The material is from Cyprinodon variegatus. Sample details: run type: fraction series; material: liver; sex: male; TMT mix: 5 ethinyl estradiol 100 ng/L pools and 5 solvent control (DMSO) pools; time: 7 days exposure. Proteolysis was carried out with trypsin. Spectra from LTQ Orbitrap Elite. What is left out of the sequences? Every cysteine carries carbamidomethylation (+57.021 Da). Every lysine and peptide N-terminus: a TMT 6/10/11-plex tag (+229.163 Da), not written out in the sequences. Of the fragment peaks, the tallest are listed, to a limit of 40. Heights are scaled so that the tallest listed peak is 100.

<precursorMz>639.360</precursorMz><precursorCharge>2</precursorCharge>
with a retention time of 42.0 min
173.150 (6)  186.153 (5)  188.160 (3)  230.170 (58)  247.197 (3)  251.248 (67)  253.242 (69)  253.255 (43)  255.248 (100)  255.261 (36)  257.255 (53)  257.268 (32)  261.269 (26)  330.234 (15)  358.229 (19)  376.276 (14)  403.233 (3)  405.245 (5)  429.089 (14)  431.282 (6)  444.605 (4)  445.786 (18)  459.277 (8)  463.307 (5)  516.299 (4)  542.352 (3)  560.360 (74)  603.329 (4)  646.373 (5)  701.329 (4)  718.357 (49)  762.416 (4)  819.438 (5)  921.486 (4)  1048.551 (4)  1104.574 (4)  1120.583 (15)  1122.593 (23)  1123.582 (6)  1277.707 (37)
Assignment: QTGSDPSK
Match probability: 0.99
Other possibilities: none
Modifications: only the fixed ones
Molecular formula: C48[13C]8H94N12[15N]2O19
Calculated mass: 1276.7029 Da
Intensity explained: 36%
Bonds covered: 7 of 7
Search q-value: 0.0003
Protein: ASPSCR1 tether for SLC2A4, UBX domain containing (A0A3Q2DCU2)
Location: 583-590
What each peak is: 230.17 is tag ion; 330.23 is a1; 358.23 is b1; 376.28 is y1; 431.28 is a2; 459.28 is b2; 463.31 is y2; 516.30 is b3; 542.35 is y3-H2O; 560.36 is y3; 603.33 is b4; 701.33 is b5-NH3; 718.36 is b5; 762.42 is y5; 819.44 is y6; 1277.71 is p